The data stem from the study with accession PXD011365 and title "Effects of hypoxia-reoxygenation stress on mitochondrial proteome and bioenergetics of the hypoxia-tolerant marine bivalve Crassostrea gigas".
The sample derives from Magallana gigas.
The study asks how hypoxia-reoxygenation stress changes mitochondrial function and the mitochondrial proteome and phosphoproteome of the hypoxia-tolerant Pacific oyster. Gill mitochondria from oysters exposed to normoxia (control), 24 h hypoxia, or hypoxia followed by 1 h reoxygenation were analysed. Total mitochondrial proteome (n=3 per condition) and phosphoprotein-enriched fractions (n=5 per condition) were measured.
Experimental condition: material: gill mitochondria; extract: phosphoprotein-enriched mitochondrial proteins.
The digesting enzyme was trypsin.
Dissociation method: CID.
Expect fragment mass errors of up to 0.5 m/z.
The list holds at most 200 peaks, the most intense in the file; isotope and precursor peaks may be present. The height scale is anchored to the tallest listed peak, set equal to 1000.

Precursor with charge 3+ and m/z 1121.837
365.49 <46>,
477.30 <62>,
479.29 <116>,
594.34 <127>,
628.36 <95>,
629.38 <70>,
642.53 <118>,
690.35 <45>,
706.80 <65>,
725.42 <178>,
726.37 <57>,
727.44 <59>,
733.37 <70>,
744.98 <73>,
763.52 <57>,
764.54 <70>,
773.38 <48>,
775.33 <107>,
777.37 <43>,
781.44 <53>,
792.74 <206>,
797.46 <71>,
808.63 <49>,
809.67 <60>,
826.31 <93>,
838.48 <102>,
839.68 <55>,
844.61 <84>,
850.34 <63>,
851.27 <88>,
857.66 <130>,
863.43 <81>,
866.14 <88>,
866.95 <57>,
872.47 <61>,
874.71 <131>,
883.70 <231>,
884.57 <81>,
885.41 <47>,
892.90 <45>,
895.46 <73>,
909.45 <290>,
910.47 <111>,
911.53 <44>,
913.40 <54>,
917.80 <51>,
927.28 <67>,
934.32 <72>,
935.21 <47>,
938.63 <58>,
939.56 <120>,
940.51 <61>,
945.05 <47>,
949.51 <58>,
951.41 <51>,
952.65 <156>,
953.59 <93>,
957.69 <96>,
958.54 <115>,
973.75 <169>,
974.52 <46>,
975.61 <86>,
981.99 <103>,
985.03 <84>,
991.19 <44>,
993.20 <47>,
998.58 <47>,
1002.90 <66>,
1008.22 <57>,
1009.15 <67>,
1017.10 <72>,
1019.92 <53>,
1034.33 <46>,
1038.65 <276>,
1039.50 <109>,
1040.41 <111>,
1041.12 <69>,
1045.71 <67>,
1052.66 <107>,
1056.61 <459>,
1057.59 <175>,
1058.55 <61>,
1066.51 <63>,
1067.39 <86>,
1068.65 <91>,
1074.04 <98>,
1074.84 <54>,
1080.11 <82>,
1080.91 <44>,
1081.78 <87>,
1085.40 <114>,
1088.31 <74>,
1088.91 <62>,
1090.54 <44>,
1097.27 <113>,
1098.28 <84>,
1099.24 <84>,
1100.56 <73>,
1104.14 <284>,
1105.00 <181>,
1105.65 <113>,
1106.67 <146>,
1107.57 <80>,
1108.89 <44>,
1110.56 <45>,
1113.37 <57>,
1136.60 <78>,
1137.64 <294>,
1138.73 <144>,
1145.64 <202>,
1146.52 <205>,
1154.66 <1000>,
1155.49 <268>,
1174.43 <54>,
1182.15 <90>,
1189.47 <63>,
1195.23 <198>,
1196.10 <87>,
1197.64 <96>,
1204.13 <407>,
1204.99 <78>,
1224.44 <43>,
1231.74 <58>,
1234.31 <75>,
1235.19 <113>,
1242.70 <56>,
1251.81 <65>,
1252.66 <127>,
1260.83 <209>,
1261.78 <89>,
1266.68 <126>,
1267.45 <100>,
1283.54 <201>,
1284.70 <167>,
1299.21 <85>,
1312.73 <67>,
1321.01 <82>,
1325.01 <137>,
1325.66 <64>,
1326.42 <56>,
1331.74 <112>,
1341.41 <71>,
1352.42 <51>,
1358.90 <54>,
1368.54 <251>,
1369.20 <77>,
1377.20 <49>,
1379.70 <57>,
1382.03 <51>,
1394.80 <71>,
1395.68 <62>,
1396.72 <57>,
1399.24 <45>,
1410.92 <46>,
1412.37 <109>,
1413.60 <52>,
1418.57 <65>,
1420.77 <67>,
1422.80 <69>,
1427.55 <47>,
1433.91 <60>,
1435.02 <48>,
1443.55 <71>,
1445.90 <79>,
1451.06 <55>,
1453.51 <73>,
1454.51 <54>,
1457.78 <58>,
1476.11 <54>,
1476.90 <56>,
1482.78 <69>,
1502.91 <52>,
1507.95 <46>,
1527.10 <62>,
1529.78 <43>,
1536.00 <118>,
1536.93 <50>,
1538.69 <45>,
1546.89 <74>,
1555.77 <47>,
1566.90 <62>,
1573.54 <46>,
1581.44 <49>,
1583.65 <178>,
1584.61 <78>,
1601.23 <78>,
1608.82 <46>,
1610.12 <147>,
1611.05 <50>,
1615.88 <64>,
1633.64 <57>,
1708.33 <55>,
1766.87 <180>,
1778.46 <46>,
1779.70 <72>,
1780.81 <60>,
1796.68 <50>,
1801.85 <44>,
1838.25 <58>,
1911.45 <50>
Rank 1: LVSLSESQLVDC(cam)SQSFGNEGC(cam)NGGLMDNAFK, probability 0.99
Modifications: carbamidomethylation on C12 and carbamidomethylation on C21; Elemental formula: C139H219N39O52S3; Matched intensity: 31%; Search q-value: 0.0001; Neutral mass: 3362.489 Da; Residues the ladder does not order: L1-L4, S5-E6, S7-Q8, G17-E19, G20-C21, N22-G23, N28-A29, F30-K31
Annotated peaks:
y4 479.29
y5 594.34
y12++ 642.53
y6 725.42
y6 M+1 726.37
y7 838.48
y7 M+1 839.68
y16++ 866.14
y8 895.46
y17++ 909.45
b9-H2O 939.56
y18++ 973.75
b10-H2O 1038.65
b10-H2O M+1 1039.50
b10 1056.61
b10 M+1 1057.59
y10 1066.51
y20++ 1097.27
y21-H2O++ 1145.64
y21++ 1154.66
b22-H2O++ 1197.64
y22++ 1204.13
b23++ 1235.19
y23++ 1260.83
y12 1283.54
y12 M+1 1284.70
b12 1331.74
y25++ 1368.54
y27++ 1476.11
b29++ 1536.00
y15 1583.65
y15 M+1 1584.61